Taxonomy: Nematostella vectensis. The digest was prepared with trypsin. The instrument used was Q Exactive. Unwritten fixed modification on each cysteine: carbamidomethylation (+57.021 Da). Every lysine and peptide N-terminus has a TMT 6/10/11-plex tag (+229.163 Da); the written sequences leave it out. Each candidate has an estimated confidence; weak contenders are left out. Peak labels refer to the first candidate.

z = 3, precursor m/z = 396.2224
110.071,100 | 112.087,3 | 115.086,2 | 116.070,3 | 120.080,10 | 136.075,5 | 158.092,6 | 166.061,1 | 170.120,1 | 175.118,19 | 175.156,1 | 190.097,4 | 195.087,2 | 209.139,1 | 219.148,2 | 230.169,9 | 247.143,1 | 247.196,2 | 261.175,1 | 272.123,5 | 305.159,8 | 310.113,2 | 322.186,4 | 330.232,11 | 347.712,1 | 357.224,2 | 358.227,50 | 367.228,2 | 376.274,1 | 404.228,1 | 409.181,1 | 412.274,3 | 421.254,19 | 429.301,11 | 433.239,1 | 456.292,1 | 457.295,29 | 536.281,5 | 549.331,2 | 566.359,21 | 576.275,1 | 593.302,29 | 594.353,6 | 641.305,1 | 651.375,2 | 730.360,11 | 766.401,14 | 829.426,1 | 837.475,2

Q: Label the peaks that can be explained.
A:
y1	175.118
y2	322.186
y3	421.254
y4	536.281
y5	593.302
y6	730.360
y7	829.426
b1	358.227
b2	457.295
b3	594.353
b4	651.375
b5	766.401
b6^2+	433.239
y1-NH3	158.092
y2-NH3	305.159
y3-NH3	404.228
y5-NH3	576.275
a1	330.232
a2	429.301
a3	566.359
int HG	195.087
int VF-CO	219.148
int VF	247.143
int GDV	272.123
int HGD	310.113
int VHGD	409.181
imm H	110.071
imm R-NH3	112.087
imm F	120.080
tag ion	230.169

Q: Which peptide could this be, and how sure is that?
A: QVHGDVFR
Assignment confidence: 99%
Could also be: -

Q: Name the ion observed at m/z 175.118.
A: The signal at m/z 175.118 corresponds to y1, namely the last residue (R), charge 1+.